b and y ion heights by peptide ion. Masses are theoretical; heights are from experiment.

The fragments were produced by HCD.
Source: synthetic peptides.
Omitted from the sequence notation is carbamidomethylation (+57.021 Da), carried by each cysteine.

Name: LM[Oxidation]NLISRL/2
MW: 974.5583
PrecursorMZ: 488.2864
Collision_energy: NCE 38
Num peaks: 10
132.102 14 y1
261.127 22 b2
288.203 6 y2
375.170 19 b3
375.235 56 y3
431.744 3 y7²⁺
488.319 75 y4
601.403 47 y5
715.446 100 y6
862.482 8 y7

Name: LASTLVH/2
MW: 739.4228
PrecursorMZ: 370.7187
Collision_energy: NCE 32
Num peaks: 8
156.077 100 y1
185.128 11 b2
255.145 21 y2
368.229 4 y3
373.208 4 b4
469.277 3 y4
556.309 9 y5
627.346 6 y6

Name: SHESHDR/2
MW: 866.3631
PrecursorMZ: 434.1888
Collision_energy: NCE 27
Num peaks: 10
175.119 24 y1
225.098 77 b2
290.146 2 y2
354.141 19 b3
390.673 54 y6²⁺
427.205 6 y3
441.173 3 b4
514.237 40 y4
643.279 100 y5
693.259 8 b6

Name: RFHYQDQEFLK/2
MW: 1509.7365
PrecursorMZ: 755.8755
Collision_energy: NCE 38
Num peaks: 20
147.113 52 y1
260.197 27 y2
304.177 11 b2
366.682 17 b5²⁺
407.265 11 y3
424.196 72 b6²⁺
441.236 34 b3
488.225 68 b7²⁺
536.308 3 y4
552.747 52 b8²⁺
604.299 28 b4
626.281 2 b9²⁺
664.366 3 y5
732.358 24 b5
779.393 2 y6
847.385 100 b6
975.443 18 b7
1070.515 2 y8
1104.486 55 b8
1251.554 15 b9

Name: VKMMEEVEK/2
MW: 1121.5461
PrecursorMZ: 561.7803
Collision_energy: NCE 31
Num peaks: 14
147.113 9 y1
228.171 16 b2
276.155 6 y2
359.211 7 b3
375.224 7 y3
504.266 6 y4
512.246 38 y8²⁺
633.309 9 y5
748.337 3 b6
764.349 26 y6
847.405 3 b7
895.390 100 y7
976.448 2 b8
1023.485 6 y8

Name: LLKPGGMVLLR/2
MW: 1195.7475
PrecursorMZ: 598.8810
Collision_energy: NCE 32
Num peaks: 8
175.119 2 y1
227.175 4 b2
421.749 7 y8²⁺
485.797 29 y9²⁺
688.417 1 y6
745.439 6 y7
842.492 100 y8
970.587 5 y9

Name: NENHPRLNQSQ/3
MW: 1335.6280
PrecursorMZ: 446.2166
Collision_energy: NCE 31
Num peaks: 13
147.076 69 y1
234.108 25 y2
244.093 22 b2
358.136 7 b3
374.678 5 b6²⁺
431.220 13 b7²⁺
488.241 46 b8²⁺
495.195 27 b4
552.271 100 b9²⁺
595.787 47 b10²⁺
748.349 6 b6
842.448 5 y7
975.476 12 b8

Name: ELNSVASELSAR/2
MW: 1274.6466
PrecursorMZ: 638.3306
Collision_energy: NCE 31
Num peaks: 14
175.119 10 y1
243.134 10 b2
246.156 2 y2
333.188 6 y3
357.177 4 b3
444.209 4 b4
446.272 8 y4
543.277 2 b5
575.315 6 y5
662.347 33 y6
733.384 100 y7
832.452 22 y8
919.484 24 y9
1033.527 23 y10

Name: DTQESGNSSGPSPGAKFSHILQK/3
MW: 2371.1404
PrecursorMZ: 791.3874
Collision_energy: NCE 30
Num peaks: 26
147.113 10 y1
217.082 21 b2
275.171 22 y2
345.140 20 b3
388.255 30 y3
474.183 21 b4
501.340 13 y4
561.215 3 b5
613.356 38 y11²⁺
638.398 7 y5
656.872 4 y12²⁺
705.399 21 y13²⁺
725.430 9 y6
733.909 41 y14²⁺
777.425 37 y15²⁺
820.941 43 y16²⁺
872.499 13 y7
877.963 22 y17²⁺
906.474 52 y18²⁺
949.990 100 y19²⁺
1000.594 4 y8
1014.511 54 y20²⁺
1078.540 10 y21²⁺
1225.705 19 y11
1409.790 3 y13
1466.811 3 y14

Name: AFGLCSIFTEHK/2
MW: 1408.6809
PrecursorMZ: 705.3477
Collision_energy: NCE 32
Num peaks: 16
147.113 62 y1
219.113 36 b2
276.134 87 b3
284.172 34 y2
389.218 20 b4
413.214 18 y3
511.242 28 y8²⁺
514.262 34 y4
567.784 12 y9²⁺
596.295 27 y10²⁺
661.330 57 y5
774.414 16 y6
861.446 65 y7
1021.477 100 y8
1134.561 18 y9
1191.583 61 y10

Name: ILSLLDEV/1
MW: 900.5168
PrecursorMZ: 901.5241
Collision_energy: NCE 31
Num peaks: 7
227.175 46 b2
247.129 7 y2
314.207 100 b3
362.156 12 y3
427.292 48 b4
475.240 11 y4
655.403 9 b6

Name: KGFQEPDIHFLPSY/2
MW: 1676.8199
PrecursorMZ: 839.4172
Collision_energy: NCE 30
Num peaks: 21
182.081 2 y1
269.113 15 y2
333.192 1 b3
366.166 100 y3
461.251 2 b4
479.250 14 y4
526.762 90 b9²⁺
590.293 7 b5
600.296 54 b10²⁺
626.318 1 y5
656.838 25 b11²⁺
705.364 2 b12²⁺
748.880 3 b13²⁺
763.377 3 y6
802.373 16 b7
876.461 3 y7
915.457 25 b8
1052.516 12 b9
1088.541 4 y9
1199.584 15 b10
1312.668 35 b11

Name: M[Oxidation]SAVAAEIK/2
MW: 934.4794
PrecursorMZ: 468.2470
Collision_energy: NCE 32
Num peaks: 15
147.113 25 y1
235.075 55 b2
260.197 53 y2
266.160 1 y5²⁺
306.112 22 b3
315.695 8 y6²⁺
389.239 10 y3
405.180 5 b4
460.277 31 y4
476.217 1 b5
531.314 100 y5
630.382 56 y6
676.297 1 b7
701.419 46 y7
788.451 26 y8